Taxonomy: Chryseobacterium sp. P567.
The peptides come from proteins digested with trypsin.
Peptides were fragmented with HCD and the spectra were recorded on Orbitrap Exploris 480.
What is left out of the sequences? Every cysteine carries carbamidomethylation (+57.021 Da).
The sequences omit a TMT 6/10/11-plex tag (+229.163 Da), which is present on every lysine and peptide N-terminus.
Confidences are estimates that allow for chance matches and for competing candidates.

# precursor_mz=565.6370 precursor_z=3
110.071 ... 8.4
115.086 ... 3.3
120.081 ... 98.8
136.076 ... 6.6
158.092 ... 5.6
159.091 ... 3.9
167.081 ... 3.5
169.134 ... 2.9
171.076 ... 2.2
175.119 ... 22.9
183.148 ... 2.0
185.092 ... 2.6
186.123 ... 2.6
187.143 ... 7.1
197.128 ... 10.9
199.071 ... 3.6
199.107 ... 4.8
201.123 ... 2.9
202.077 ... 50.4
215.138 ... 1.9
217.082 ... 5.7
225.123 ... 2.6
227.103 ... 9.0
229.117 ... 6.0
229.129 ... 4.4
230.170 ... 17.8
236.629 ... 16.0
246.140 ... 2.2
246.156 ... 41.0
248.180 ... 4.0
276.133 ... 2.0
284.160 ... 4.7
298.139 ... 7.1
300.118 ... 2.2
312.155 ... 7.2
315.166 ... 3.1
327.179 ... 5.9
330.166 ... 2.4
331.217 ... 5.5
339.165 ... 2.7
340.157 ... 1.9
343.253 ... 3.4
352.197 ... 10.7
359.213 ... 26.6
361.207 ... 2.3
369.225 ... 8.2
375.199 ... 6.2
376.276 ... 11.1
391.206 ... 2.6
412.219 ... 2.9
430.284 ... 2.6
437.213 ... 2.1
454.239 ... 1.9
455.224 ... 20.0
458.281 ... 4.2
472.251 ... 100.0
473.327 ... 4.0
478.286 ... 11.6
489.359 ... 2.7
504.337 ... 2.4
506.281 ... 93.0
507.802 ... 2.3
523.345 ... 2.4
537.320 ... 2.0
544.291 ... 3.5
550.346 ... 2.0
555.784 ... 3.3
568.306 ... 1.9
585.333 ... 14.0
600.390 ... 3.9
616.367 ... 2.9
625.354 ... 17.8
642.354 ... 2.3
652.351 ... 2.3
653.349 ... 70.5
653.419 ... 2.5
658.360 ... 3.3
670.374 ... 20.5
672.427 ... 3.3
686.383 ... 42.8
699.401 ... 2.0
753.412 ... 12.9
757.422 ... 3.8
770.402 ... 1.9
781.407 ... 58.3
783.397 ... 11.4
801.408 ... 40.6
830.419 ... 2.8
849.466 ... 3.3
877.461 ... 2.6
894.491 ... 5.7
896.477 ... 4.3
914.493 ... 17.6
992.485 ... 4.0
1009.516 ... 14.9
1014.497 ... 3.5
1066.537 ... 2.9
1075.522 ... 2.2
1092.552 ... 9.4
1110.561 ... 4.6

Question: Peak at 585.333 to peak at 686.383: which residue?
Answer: The spacing of 101.050 matches threonine (T), whose residue mass is 101.048.

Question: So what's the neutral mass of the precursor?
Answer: The m/z less the proton mass (1.00728), all multiplied by 3, is 1693.889 Da.

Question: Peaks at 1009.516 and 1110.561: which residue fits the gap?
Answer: They sit 101.045 apart, and that matches threonine (T) (residue mass 101.048).

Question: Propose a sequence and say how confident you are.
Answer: EFFQLDTLPEAR
Conf.: 99%

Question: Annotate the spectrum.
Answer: y4 472.251, immonium F 120.081, b2 506.281, b3 653.349, b4 781.407, y6 686.383, y2 246.156, y7 801.408, b1 359.213, y1 175.119, y4-NH3 455.224, a3 625.354, whole tag 230.170, y8 914.493, y4++ 236.629, b6 1009.516, y5 585.333, a4 753.412, a2 478.286, y7-H2O 783.397, internal-TL-H2O 197.128, b7-H2O 1092.552, internal-PE 227.103, internal-LDT-H2O 312.155, internal-TL-CO 187.143, internal-PEA 298.139, y3 375.199, internal-LD 229.117, internal-DT 217.082, b5 894.491, y1-NH3 158.092, a1 331.217, internal-PE-CO 199.107, b7 1110.561, y2-NH3 229.129, y8-H2O 896.477, b6-NH3 992.485, internal-DT-H2O 199.071, internal-LD-CO 201.123, b5-NH3 877.461, internal-LDT 330.166, internal-FQ 276.133, internal-TL 215.138, y4-H2O 454.239, y5-NH3 568.306

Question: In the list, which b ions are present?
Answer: b1, b2, b3, b4, b5, b6 and b7.

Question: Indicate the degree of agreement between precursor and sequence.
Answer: The theoretical m/z is 565.6366, which gives an error of +0.8 ppm.

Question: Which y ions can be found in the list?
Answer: y1, y2, y3, y4, y5, y6, y7 and y8.